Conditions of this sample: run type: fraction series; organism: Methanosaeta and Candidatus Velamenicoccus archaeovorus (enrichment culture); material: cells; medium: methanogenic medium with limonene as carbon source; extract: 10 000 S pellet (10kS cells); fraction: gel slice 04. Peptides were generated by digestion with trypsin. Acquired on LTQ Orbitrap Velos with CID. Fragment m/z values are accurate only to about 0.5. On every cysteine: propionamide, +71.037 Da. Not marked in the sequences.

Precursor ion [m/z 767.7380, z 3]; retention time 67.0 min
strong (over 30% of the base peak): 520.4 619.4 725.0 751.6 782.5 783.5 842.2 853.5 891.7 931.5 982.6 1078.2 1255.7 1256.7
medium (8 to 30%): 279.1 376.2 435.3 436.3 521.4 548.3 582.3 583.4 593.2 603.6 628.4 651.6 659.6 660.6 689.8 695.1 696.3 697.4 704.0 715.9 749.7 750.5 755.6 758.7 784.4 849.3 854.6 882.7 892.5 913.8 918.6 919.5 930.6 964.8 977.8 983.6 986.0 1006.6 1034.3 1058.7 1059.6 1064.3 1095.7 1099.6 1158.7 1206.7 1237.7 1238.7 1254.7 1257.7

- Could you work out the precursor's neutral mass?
  Subtract 1.00728 from the m/z and multiply the result by 3: 2300.192 Da.

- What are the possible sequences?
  {"AYIQETGDKSILEAYVPYLK": "confident, 99%"}

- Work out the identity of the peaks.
  520.4 is y4 | 619.4 is y5 | 782.5 is y6 | 853.5 is y7 | 982.6 is y8 | 1095.7 is y9 | 849.3 is y15^2 | 913.8 is y16^2 | 977.8 is y17^2 | 1034.3 is y18^2 | 1006.6 is b9 | 1206.7 is b11 | 660.6 is b12^2 | 725.0 is b13^2 | 842.2 is b15^2 | 891.7 is b16^2 | 1078.2 is b19^2 | 651.6 is b12-H2O^2 | 715.9 is b13-H2O^2 | 751.6 is b14-H2O^2 | 882.7 is b16-H2O^2 | 521.4 is y4 13C | 783.5 is y6 13C | 854.6 is y7 13C | 983.6 is y8 13C

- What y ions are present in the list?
  y4, y5, y6, y7, y8, y9, y15, y16, y17 and y18.

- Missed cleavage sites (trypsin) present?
  1 found, after K9.

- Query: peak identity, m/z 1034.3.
  Identity of m/z 1034.3: y18^2 - the last 18 residues (IQETGDKSILEAYVPYLK), charge 2+.

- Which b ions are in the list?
  b9, b11, b12, b13, b15, b16 and b19.